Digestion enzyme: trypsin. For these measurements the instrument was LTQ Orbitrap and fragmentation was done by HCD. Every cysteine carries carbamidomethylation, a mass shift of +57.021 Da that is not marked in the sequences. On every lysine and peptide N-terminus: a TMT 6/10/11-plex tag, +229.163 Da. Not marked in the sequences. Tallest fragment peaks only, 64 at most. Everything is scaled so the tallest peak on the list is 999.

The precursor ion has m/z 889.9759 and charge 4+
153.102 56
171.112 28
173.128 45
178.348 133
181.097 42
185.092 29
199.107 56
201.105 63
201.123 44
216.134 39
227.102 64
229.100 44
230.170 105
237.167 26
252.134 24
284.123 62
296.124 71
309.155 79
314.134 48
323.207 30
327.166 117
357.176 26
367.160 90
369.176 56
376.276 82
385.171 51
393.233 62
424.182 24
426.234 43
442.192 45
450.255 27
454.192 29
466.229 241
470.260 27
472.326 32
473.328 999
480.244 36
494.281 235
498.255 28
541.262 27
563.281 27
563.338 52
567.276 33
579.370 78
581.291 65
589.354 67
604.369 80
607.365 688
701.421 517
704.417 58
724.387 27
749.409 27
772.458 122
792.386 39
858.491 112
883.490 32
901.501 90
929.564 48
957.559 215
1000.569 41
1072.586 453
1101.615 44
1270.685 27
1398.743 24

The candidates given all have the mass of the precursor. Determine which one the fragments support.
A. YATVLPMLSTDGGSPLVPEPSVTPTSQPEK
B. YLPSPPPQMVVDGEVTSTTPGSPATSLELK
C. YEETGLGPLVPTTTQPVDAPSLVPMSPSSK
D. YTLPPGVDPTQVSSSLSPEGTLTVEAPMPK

D

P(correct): 99%
Fragment ions: y1 376.276, y2 473.328, y2++ 237.167, y3 604.369, y4 701.421, y5 772.458, y6 901.501, y7 1000.569, y8 1101.615, b1 393.233, b2 494.281, b3 607.365, b4 704.417, b6 858.491, b7 957.559, b8 1072.586, b10 1270.685, b11 1398.743, y6-H2O 883.490, b3-H2O 589.354, a3 579.370, a7 929.564, int. PT-CO 171.112, int. SL-CO 173.128, int. PT-H2O 181.097, int. SP 185.092, int. PT 199.107, int. PM-CO 201.105, int. SL 201.123, int. PE 227.102, int. PM 229.100, int. PPG 252.134, int. PEG 284.123, int. DPT-H2O 296.124, int. PTQ-H2O 309.155, int. DPT 314.134, int. PTQ 327.166, int. PGVD 369.176, int. PEGT 385.171, int. PTQV 426.234, int. DPTQ 442.192, int. PPGVD 466.229, int. PEGTL 498.255, int. PPGVDP 563.281, int. PGVDPT 567.276, whole tag 230.170